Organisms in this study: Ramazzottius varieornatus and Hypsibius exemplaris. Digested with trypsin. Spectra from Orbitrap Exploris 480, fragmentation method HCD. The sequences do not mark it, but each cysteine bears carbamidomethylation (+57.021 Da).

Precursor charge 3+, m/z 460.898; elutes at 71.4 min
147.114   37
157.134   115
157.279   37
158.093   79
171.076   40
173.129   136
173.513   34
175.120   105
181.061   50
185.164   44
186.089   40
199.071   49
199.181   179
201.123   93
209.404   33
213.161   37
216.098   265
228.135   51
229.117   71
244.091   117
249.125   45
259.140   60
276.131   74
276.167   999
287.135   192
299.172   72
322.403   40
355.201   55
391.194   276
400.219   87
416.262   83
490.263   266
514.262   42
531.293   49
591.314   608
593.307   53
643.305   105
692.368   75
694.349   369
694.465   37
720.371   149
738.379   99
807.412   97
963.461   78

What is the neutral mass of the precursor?
1379.672 Da, which is the difference m/z − 1.00728 multiplied by 3.

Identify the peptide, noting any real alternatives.
TNALNEFTVDTR (0.99)

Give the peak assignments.
175.12  y1
276.17  y2
391.19  y3
490.26  y4
591.31  y5
738.38  y6
216.10  b2
287.14  b3
400.22  b4
514.26  b5
643.31  b6
158.09  y1-NH3
720.37  y6-H2O
963.46  y8-H2O
199.07  b2-NH3
259.14  a3
173.13  internal-TV-CO
186.09  internal-NA
201.12  internal-TV
228.14  internal-LN
244.09  internal-NE
249.13  internal-FT
299.17  internal-NAL

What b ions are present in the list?
b2, b3, b4, b5 and b6.

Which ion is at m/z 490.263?
m/z 490.263 is labelled y4, which refers to the last 4 residues (VDTR), charge 1+.

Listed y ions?
y1, y2, y3, y4, y5 and y6.